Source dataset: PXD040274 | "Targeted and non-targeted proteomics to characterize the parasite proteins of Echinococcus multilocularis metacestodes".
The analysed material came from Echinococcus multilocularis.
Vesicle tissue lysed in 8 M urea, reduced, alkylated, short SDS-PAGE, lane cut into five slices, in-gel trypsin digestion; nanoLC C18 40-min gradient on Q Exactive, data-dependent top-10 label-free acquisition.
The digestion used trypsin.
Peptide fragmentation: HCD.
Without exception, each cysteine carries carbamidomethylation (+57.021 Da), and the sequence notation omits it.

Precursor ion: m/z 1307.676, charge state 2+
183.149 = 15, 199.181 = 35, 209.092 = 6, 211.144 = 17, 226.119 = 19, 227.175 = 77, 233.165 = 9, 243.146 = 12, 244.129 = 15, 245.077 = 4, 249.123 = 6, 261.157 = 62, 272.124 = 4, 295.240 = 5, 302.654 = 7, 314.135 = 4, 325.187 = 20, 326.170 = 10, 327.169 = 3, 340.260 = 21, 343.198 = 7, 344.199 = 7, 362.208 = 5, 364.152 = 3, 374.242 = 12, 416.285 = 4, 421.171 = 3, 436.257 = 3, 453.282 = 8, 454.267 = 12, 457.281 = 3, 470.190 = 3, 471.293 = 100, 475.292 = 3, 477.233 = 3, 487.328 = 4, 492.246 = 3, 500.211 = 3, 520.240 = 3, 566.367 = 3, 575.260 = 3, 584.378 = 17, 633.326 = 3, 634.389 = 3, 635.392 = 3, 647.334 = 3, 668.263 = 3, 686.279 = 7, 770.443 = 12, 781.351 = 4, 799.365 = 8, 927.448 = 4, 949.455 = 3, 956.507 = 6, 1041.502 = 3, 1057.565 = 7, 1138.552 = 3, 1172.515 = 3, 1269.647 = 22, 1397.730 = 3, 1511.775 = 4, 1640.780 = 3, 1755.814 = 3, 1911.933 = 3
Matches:
- LLIFTDGVDENKPDTWGELPLNK [high, 99%]
Formula: C119H184N28O38; From protein: Rab GDP dissociation inhibitor (EmuJ_000767200, A0A068YD19); Position in protein: 147-169; Taxon: Echinococcus multilocularis; Precursor neutral mass: 2613.337 Da; Order not fixed by the main ion series: T5-D6, G7-E10, P13-D14, G17-E18, N22-K23
Peak assignments: internal-LP-CO at 183.149; a2 at 199.181; internal-LP at 211.144; b2 at 227.175; y2-H2O at 243.146; y2-NH3 at 244.129; internal-DE at 245.077; internal-FT at 249.123; y2 at 261.157; internal-DGV at 272.124; internal-PDT at 314.135; internal-PLN at 325.187; b3 at 340.260; internal-IFT-H2O at 344.199; internal-IFT at 362.208; internal-FTD at 364.152; y3 at 374.242; internal-FTDG at 421.171; y4-H2O at 453.282; y4-NH3 at 454.267; y4 at 471.293; internal-LIFT at 475.292; internal-IFTD at 477.233; b4 at 487.328; internal-PDTW at 500.211; y5 at 584.378; internal-PDTWGE at 686.279; y7 at 770.443; y8 at 956.507; y9 at 1057.565; y11 at 1269.647; y12 at 1397.730; y13 at 1511.775; y17 at 1911.933